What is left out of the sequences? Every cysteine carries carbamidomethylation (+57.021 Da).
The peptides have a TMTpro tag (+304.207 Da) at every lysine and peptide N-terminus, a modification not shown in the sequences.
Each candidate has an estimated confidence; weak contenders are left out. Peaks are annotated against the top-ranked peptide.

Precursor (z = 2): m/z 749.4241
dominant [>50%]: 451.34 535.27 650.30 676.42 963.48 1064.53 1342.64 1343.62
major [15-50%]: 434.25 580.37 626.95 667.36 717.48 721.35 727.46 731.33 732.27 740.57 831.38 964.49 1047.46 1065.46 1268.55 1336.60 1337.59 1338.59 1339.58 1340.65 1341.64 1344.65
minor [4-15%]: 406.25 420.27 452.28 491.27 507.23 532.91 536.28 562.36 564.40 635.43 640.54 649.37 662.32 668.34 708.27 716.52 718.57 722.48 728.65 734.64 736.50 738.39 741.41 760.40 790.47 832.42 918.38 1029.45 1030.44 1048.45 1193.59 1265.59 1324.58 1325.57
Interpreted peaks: 451.34 (y1 +K), 580.37 (y2 +E), 667.36 (y3 +S), 738.39 (y4 +A), 963.48 (y6 +PQ), 1064.53 (y7 +T), 532.91 (y7^2), 434.25 (b1 +E), 535.27 (b2 +T), 760.40 (b4 +PQ), 831.38 (b5 +A), 918.38 (b6 +S), 1047.46 (b7 +E), 562.36 (y2-18), 649.37 (y3-18), 650.30 (y3-17), 1029.45 (b7-18), 406.25 (a1), 507.23 (a2), 740.57 (prec-18^2), 452.28 (y1+i), 536.28 (b2+i), 668.34 (y3+i), 832.42 (b5+i), 964.49 (y6+i), 1048.45 (b7+i), 1065.46 (y7+i)
Candidate: ETPQASEK, 99%
Calculated monoisotopic mass: 1496.8332 Da
Intensity explained: 47%
Cleavages seen: 6 of 7
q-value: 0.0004
Stretches of unproven order: P3-Q4

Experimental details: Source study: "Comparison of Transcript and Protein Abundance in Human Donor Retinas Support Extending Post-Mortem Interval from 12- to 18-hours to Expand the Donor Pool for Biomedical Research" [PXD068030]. Source organism: Homo sapiens. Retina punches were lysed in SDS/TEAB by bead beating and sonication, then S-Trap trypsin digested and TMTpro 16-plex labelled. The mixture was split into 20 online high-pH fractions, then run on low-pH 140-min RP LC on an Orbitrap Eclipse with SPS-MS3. Conditions of this sample: material: retina (macular punch inferior to fovea); mixed in multiplex: post-mortem interval 12 h and 18 h, 7 donors; fraction: high pH fraction 20% acetonitrile. The sample was digested using trypsin. MS2 spectra: CID, acquired on Orbitrap Eclipse. Fragment tolerance: 0.5 m/z.